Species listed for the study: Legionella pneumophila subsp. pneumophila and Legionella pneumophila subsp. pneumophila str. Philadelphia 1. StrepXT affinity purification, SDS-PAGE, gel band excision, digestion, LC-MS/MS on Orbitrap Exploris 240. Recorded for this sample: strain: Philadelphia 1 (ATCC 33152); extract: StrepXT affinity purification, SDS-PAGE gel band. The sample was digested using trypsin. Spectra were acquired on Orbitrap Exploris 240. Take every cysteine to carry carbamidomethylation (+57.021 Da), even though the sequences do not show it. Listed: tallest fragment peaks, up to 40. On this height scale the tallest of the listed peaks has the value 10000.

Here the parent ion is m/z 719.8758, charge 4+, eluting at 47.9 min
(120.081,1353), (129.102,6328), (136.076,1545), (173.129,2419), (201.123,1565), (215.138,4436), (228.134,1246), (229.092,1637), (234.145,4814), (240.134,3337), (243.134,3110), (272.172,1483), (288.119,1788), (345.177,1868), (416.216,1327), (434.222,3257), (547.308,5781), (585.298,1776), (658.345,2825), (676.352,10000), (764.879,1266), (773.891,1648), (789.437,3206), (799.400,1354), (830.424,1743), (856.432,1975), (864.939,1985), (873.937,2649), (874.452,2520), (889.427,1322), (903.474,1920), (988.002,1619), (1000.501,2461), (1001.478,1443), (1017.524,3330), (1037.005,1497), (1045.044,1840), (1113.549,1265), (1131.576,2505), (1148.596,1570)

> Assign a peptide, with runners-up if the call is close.
EIEKPYEELKSEAISINNLEIAESK (confidence 0.99)

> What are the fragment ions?
y6 676.352, y1-H2O 129.102, y5 547.308, y2 234.145, a2 215.138, y9 1017.524, y4 434.222, y7 789.437, b2 243.134, y6-H2O 658.345, b15²⁺ 873.937, b9 1131.576, y9-NH3 1000.501, internal-IS-CO 173.129, b15-H2O²⁺ 864.939, y8 903.474, y3-H2O 345.177, internal-SEA 288.119, b14²⁺ 830.424, b13²⁺ 773.891, internal-NN 229.092, internal-IS 201.123, Imm-Y 136.076, y4-H2O 416.216, b7 889.427, b13-H2O²⁺ 764.879, b9-H2O 1113.549, internal-IN 228.134

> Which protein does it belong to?
Acetyltransferase component of pyruvate dehydrogenase complex (aceF, Q5ZVD7, Legionella pneumophila), residues 227 to 251.

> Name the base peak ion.
mz=676.352; ion=y6; description=the last 6 residues (EIAESK), charge 1+

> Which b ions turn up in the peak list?
b2, b7, b9, b13, b14 and b15.